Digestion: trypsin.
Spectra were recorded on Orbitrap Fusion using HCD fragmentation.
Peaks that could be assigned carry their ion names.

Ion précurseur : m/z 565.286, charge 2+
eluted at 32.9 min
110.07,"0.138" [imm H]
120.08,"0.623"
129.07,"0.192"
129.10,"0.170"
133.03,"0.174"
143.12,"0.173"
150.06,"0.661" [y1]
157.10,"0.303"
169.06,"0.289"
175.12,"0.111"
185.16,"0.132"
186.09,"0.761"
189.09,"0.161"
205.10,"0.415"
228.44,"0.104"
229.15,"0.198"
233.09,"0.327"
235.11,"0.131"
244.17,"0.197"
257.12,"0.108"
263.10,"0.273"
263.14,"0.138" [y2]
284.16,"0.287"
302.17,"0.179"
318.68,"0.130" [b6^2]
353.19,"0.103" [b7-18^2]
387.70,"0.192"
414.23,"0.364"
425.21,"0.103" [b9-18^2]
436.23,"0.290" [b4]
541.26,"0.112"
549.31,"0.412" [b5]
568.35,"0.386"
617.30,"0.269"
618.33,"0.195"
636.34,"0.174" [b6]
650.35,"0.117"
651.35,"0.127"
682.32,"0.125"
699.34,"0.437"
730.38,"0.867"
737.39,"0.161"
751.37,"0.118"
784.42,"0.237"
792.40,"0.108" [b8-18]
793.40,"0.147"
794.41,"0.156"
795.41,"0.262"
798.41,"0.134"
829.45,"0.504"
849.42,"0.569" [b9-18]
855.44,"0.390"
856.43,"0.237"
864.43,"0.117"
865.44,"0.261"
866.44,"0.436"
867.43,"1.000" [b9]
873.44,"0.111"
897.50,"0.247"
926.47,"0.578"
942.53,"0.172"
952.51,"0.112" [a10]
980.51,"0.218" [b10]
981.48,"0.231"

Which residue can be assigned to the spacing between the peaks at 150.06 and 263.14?
Gap 113.08: leucine or isoleucine (L/I), residue mass 113.08.

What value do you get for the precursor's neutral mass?
1128.557 Da, found by subtracting 1.00728 from the m/z and multiplying the difference by 2.

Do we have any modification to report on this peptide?
No.

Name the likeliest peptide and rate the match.
HAQVISSSGIM
How sure: high

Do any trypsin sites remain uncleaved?
None were missed.

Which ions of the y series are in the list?
y1 and y2.

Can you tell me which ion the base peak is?
At m/z 867.43: b9, corresponding to the first 9 residues (HAQVISSSG), charge 1+.